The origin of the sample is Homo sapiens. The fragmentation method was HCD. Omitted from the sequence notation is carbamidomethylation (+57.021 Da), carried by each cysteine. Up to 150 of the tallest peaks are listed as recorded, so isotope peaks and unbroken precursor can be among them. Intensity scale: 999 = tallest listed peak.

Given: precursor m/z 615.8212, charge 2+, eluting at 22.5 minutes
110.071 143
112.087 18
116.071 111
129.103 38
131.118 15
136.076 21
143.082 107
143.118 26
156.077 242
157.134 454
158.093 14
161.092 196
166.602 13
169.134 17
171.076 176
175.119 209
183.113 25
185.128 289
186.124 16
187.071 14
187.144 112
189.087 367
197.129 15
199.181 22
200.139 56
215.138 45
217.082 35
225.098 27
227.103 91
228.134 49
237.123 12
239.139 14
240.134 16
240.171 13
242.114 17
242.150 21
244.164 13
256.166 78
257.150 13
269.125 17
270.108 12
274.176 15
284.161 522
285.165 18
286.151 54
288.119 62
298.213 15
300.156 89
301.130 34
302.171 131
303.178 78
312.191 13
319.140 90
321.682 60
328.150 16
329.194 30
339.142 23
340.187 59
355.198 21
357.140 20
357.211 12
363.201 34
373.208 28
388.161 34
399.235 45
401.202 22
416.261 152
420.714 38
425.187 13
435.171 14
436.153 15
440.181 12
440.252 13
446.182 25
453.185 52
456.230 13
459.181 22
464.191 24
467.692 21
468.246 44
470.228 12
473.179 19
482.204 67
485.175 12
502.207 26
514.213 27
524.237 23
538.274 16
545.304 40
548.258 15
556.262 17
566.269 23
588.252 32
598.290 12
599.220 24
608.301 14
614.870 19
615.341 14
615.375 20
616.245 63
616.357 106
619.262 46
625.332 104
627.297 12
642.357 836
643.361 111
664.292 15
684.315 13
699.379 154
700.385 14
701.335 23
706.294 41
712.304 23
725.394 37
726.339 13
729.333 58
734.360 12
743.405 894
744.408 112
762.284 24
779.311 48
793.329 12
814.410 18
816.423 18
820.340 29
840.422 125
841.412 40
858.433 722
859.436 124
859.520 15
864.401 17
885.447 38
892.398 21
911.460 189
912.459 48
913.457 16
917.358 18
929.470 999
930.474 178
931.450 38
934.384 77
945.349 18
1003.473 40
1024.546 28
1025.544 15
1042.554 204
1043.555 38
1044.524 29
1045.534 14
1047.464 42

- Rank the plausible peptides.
  STIADTPEIQR
Match confidence: 0.99
Alternative assignments: none found

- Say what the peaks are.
  175.119 y1 +R, 416.261 y3 +IQ, 545.304 y4 +E, 642.357 y5 +P, 321.682 y5++, 743.405 y6 +T, 858.433 y7 +D, 929.470 y8 +A, 1042.554 y9 +I, 189.087 b2 +ST, 302.171 b3 +I, 373.208 b4 +A, 158.093 y1-NH3, 285.165 y2-H2O, 286.151 y2-NH3, 399.235 y3-NH3, 625.332 y5-NH3, 725.394 y6-H2O, 363.201 y6-H2O++, 840.422 y7-H2O, 841.412 y7-NH3, 420.714 y7-H2O++, 911.460 y8-H2O, 456.230 y8-H2O++, 1024.546 y9-H2O, 171.076 b2-H2O, 284.161 b3-H2O, 355.198 b4-H2O, 470.228 b5-H2O, 161.092 a2, 274.176 a3, 157.134 internal IA-CO, 185.128 internal IA, 187.071 internal AD, 187.144 internal TI-CO, 197.129 internal TI-H2O, 215.138 internal TI, 217.082 internal DT, 227.103 internal PE, 242.150 internal IQ, 270.108 internal ADT-H2O, 288.119 internal ADT, 300.156 internal IAD, 328.150 internal TPE, 340.187 internal PEI, 401.202 internal TIAD, 468.246 internal PEIQ, 112.087 imm. R-NH3, 643.361 y5 isotope, 744.408 y6 isotope, 859.436 y7 isotope, 912.459 y8-H2O isotope, 913.457 y8-H2O 2nd isotope, 930.474 y8 isotope, 1025.544 y9-H2O isotope, 1043.555 y9 isotope

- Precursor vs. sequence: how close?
  By calculation the m/z is 615.8199, which means an error of +2.2 ppm.